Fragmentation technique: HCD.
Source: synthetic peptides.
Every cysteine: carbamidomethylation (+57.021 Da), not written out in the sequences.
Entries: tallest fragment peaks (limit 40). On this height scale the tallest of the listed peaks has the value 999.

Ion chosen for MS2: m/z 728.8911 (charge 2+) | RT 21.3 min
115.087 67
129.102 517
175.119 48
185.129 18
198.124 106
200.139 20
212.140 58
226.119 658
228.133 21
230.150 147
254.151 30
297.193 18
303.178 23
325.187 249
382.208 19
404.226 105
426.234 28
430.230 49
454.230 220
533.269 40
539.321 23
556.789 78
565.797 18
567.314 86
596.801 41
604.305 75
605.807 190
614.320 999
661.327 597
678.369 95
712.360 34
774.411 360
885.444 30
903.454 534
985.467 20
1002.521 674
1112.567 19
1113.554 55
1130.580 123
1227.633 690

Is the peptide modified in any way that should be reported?
No, none.

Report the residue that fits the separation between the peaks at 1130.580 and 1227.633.
Observed 97.053, residue mass 97.053, matched to proline (P).

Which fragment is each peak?
| m/z | ion |
|---|---|
| 175.119 | y1 |
| 198.124 | PQ-28 internal |
| 200.139 | QV-28 internal |
| 212.140 | b2-18 |
| 226.119 | PQ internal |
| 228.133 | QV internal |
| 230.150 | b2 |
| 303.178 | y3 |
| 325.187 | PQV internal |
| 404.226 | y4 |
| 454.230 | PQVE internal |
| 533.269 | y5 |
| 556.789 | y11-18(2+) |
| 565.797 | y11(2+) |
| 567.314 | PQVEI internal |
| 604.305 | y6 |
| 605.807 | y12-17(2+) |
| 614.320 | y12(2+) |
| 661.327 | y7 |
| 678.369 | y13(2+) |
| 774.411 | y8 |
| 885.444 | y9-18 |
| 903.454 | y9 |
| 1002.521 | y10 |
| 1112.567 | y11-18 |
| 1113.554 | y11-17 |
| 1130.580 | y11 |
| 1227.633 | y12 |

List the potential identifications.
TKPQVEIGAETGAR [confident, 99%]

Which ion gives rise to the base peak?
The signal at m/z 614.320 corresponds to y12(2+), namely the last 12 residues (PQVEIGAETGAR), charge 2+.

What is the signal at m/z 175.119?
m/z 175.119 corresponds to y1, i.e. the last residue (R), charge 1+.